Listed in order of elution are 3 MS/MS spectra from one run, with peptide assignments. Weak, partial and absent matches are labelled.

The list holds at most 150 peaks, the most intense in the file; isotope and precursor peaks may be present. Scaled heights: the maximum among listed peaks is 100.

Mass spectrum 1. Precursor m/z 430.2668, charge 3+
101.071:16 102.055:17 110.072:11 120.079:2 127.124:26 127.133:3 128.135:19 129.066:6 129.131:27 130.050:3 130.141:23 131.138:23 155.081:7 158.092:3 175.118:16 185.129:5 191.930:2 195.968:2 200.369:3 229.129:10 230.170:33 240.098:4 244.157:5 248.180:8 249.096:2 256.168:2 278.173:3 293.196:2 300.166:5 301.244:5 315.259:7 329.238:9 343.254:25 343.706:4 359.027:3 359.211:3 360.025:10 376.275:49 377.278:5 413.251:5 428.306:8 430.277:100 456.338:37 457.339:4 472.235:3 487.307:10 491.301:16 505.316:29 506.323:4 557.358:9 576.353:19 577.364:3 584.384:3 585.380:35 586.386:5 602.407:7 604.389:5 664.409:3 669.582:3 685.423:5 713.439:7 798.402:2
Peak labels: [(376.275, "y1 +K(tmt)"), (505.316, "y2 +E"), (576.353, "y3 +A"), (343.254, "b1 +(tmt)-I"), (456.338, "b2 +L"), (585.380, "b3 +E"), (713.439, "b4 +Q"), (487.307, "y2-H2O"), (244.157, "y2-H2O++"), (343.706, "y4-H2O++"), (315.259, "a1"), (101.071, "Imm-Q"), (102.055, "Imm-E"), (230.170, "whole tag"), (127.124, "tag reporter"), (127.133, "tag reporter"), (128.135, "tag reporter"), (129.131, "tag reporter"), (130.141, "tag reporter"), (131.138, "tag reporter"), (377.278, "y1 13C"), (457.339, "b2 13C"), (506.323, "y2 13C"), (586.386, "b3 13C")]
Top candidate: (tmt)-ILEQAEK(tmt), 0.85; else (tmt)-IIEQAEK(tmt), 0.10
The I/L forms fit the peaks equally well.

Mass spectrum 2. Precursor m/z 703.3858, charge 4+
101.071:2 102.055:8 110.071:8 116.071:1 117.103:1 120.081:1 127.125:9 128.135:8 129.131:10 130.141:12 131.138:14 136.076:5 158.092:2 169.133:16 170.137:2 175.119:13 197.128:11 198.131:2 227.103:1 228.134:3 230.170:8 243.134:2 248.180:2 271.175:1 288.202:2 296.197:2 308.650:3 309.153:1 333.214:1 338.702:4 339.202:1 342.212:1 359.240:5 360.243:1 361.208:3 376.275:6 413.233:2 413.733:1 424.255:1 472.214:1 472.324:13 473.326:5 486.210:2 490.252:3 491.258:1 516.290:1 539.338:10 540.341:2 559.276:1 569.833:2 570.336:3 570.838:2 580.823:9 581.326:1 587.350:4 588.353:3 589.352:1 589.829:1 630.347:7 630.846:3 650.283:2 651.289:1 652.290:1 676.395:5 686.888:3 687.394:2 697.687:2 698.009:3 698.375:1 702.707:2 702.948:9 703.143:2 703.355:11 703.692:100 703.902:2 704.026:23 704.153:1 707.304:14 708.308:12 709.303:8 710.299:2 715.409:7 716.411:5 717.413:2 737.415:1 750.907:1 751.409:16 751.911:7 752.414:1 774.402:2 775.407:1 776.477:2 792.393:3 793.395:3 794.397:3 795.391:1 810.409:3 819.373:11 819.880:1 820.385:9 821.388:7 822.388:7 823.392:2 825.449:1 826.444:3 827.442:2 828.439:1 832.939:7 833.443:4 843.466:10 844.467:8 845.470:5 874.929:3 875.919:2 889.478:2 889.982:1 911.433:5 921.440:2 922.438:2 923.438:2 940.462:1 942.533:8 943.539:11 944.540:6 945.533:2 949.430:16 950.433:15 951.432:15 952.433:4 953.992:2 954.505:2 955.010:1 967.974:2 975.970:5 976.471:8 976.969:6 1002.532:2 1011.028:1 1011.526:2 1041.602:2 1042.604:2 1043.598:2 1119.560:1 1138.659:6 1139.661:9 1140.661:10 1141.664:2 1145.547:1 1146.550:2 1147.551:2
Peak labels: none made
Top candidate: no confident match

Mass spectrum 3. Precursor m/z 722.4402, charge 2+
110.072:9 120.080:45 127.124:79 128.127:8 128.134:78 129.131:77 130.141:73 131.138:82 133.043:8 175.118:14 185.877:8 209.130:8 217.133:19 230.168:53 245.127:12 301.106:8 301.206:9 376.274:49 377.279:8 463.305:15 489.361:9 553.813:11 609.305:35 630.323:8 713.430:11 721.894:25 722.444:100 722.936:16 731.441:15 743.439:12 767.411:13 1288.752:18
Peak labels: none made
Top candidate: unidentified

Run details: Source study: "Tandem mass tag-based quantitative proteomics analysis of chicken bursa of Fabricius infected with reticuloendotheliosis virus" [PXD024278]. The sample was taken from Gallus gallus. Sample conditions: strain: specific-pathogen-free chicken; material: bursa of Fabricius; fraction: 8. Enzyme: trypsin. Instrument used: Q Exactive Plus. Fragmentation used: HCD.